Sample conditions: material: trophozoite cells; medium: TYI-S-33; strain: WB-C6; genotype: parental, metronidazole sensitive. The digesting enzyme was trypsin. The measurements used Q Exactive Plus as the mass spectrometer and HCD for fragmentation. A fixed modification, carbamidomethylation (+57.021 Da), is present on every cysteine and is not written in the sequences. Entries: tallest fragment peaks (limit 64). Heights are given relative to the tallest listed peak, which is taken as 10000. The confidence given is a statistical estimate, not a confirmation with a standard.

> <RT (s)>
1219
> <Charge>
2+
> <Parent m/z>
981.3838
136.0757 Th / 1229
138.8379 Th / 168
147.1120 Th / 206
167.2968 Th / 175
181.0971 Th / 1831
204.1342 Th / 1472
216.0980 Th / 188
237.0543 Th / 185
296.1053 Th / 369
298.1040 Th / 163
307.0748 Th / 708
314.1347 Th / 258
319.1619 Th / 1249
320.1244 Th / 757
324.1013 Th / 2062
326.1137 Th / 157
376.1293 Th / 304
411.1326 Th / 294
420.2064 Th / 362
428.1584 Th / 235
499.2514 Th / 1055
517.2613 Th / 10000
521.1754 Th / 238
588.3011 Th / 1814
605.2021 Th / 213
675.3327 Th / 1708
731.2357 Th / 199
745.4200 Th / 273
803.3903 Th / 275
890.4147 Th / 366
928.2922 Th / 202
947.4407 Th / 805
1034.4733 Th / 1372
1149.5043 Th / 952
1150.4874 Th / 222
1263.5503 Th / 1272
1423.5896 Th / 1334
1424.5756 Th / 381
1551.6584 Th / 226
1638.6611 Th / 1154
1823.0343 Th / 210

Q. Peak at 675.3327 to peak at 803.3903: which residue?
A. The interval measures 128.0576 and matches glutamine (Q), residue mass 128.0586.

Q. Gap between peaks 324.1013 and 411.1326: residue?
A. Measured gap 87.0313 versus residue mass 87.0320: a match to serine (S).

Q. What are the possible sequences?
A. YCSQCNDSGSQSAPTDGK (secure)

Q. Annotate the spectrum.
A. 136.08 is imm. Y | 147.11 is y1 | 204.13 is y2 | 216.10 is internal-SQ | 296.11 is a2 | 314.13 is internal-PTD | 319.16 is y3 | 324.10 is b2 | 376.13 is internal-CSQ | 411.13 is b3 | 420.21 is y4 | 499.25 is y5-H2O | 517.26 is y5 | 521.18 is b4-H2O | 588.30 is y6 | 675.33 is y7 | 803.39 is y8 | 890.41 is y9 | 928.29 is b7 | 947.44 is y10 | 1034.47 is y11 | 1149.50 is y12 | 1263.55 is y13 | 1423.59 is y14 | 1638.66 is y16

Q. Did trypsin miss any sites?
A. No, none.

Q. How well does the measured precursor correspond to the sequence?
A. theoretical_mz=981.3836; error=+0.2 ppm.